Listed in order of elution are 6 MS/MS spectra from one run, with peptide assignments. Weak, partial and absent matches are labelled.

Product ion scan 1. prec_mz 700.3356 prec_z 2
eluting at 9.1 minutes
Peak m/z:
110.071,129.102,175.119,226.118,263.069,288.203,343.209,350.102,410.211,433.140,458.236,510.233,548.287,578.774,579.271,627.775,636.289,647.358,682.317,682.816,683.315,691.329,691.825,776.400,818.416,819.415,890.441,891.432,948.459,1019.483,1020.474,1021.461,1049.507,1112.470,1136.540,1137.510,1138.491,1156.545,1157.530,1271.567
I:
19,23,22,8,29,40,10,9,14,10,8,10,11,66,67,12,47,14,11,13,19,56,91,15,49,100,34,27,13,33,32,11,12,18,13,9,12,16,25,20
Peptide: KN[Deamidated]HENEVMELR, highly likely
Precursor mass error: +0.3 ppm
Labelled peaks: imm(H) (110.071), y1 (175.119), b2-H2O (226.118), y2 (288.203), b4 (510.233), y4 (548.287), y9^2 (578.774), y9^2 M+1 (579.271), y10-NH3^2 (627.775), y10^2 (636.289), y5 (647.358), precursor-H2O^2 (691.329), precursor-NH3^2 (691.825), y6 (776.400), y7 (890.441), y8 (1019.483), b9 (1112.470), y9 (1156.545), y10 (1271.567)

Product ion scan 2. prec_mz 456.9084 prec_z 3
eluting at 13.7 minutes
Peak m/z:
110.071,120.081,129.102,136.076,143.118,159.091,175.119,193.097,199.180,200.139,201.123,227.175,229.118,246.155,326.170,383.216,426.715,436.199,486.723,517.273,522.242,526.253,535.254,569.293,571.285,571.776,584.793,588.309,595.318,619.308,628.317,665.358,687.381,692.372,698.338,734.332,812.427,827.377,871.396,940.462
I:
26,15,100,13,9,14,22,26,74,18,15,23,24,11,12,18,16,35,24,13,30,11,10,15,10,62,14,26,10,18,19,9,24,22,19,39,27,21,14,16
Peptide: AKVELEEWHAR selected as M+1, almost certain
Labelled peaks: imm(H) (110.071), imm(W) (159.091), y1 (175.119), b2 (200.139), y2 (246.155), y3 (383.216), y8-H2O^2 (526.253), y8^2 (535.254), y4 (569.293), y9^2 (584.793), y5 (698.338), y6 (827.377), y7 (940.462)

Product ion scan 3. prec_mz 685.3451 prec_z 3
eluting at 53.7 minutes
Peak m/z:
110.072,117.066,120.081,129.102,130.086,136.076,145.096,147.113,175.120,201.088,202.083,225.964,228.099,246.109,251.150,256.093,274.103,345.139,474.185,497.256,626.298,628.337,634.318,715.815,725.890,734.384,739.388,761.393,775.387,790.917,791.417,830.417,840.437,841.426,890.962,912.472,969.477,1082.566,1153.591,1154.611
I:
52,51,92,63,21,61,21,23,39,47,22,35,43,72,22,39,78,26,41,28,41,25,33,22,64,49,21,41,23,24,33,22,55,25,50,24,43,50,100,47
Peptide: [Carbamidomethyl]-SEAEISNIALETLEGHQR, more likely than not
Labelled peaks: imm(H) (110.072), a1 (117.066), y1 (175.120), int(EA) (201.088), int(SN) (202.083), a2 (246.109), b2-H2O (256.093), b2 (274.103), b3 (345.139), b4 (474.185), y4 (497.256), y5 (626.298), y13^2 (734.384), y6 (739.388), y14^2 (790.917), y14^2 M+1 (791.417), y7 (840.437), y16^2 (890.962), y8 (969.477), y9 (1082.566), y10 (1153.591)

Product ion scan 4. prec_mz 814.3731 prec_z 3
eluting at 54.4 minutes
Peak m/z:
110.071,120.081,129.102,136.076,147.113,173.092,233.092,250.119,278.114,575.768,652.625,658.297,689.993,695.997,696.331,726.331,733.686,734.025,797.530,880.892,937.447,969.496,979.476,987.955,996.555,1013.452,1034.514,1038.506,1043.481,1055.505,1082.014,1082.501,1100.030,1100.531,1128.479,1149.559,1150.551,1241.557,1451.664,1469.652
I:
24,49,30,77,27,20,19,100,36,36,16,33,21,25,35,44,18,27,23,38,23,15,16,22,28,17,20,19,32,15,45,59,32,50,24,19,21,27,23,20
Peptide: NYSTTLYQDILDDTKDDYEK selected as M+1, almost certain
Labelled peaks: y1-H2O (129.102), imm(Y) (136.076), y1 (147.113), a2 (250.119), b2 (278.114), y12-H2O^2 (726.331), y14^2 (880.892), y15^2 (937.447), y16^2 (987.955), y8 (1013.452), y17^2 (1038.506), y18^2 (1082.014), y9 (1128.479), y10 (1241.557), y12-H2O (1451.664), y12 (1469.652)

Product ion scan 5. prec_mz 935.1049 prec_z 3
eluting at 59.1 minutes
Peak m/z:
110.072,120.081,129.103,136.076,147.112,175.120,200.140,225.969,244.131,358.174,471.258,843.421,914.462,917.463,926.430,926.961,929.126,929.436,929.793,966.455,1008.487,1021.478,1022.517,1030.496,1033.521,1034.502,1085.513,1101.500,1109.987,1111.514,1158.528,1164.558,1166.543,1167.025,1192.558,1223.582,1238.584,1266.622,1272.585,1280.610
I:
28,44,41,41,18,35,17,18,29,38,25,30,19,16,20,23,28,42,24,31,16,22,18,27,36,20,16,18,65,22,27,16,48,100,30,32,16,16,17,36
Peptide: SGVNILC[Carbamidomethyl]QGTTNHEVYADFNYPFR selected as M+1, highly likely
Labelled peaks: imm(H) (110.072), imm(F) (120.081), imm(Y) (136.076), y1 (175.120), b3 (244.131), b4 (358.174), b5 (471.258), y6 (843.421), y17-NH3^2 (1021.478), b10 (1030.496), y18^2 (1109.987), y19^2 (1166.543), y9 (1192.558)

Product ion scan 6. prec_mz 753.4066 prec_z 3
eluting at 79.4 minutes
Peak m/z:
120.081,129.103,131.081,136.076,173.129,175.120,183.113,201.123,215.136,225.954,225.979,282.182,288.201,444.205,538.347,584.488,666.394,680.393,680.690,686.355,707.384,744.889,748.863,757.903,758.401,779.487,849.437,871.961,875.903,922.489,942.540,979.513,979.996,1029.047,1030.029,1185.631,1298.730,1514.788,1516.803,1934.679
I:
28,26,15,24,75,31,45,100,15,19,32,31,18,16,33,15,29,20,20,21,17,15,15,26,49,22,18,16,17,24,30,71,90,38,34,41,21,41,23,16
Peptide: VTVNTN[Deamidated]ITDLNEYLQHILR selected as M+1, highly likely
Labelled peaks: imm(Y) (136.076), a2 (173.129), y1 (175.120), b2-H2O (183.113), b2 (201.123), b3-H2O (282.182), y2 (288.201), y4 (538.347), y5 (666.394), y11^2 (707.384), y12^2 (757.903), y12^2 M+1 (758.401), y6 (779.487), y14^2 (871.961), y15^2 (922.489), y7 (942.540), y16^2 (979.513), y17^2 (1029.047), y9 (1185.631), y10 (1298.730), y12 (1514.788)

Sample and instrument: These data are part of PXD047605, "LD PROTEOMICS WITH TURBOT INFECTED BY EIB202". Sample: Scophthalmus maximus. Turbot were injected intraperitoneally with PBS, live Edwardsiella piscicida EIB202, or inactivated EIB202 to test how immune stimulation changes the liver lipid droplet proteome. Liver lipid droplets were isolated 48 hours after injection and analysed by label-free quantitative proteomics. Sample details: material: liver lipid droplets; time: 48 hours post-injection; treatment: PBS injection (control). Proteolysis: trypsin. Spectra from Q Exactive HF, fragmentation method HCD.